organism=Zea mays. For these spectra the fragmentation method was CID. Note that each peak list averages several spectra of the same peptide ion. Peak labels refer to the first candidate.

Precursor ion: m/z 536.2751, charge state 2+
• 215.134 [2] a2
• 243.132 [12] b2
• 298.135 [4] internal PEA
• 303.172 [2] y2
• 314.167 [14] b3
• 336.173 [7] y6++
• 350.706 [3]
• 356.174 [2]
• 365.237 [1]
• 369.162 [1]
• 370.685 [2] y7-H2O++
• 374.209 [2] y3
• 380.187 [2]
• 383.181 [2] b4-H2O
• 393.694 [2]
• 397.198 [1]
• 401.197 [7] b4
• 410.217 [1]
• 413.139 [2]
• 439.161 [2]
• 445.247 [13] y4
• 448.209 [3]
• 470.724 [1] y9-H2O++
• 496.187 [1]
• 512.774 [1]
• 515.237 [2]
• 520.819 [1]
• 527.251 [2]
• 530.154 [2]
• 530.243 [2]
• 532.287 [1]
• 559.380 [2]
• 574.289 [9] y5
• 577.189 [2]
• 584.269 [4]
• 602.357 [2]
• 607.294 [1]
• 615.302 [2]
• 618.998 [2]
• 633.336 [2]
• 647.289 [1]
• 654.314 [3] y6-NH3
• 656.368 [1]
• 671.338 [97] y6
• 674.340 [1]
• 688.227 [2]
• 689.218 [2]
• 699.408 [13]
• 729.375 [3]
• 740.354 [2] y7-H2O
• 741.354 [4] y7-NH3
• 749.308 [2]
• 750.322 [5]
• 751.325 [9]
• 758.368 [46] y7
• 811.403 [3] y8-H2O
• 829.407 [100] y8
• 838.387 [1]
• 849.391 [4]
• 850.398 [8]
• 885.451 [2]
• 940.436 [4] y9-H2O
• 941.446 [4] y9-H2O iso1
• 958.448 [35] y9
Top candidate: IEASPEAAQR (firm, 99%)
Mods: none | Elemental formula: C44H74N14O17 | Calculated monoisotopic mass: 1070.5356 Da | Order not shown by the fragments: Q9-R10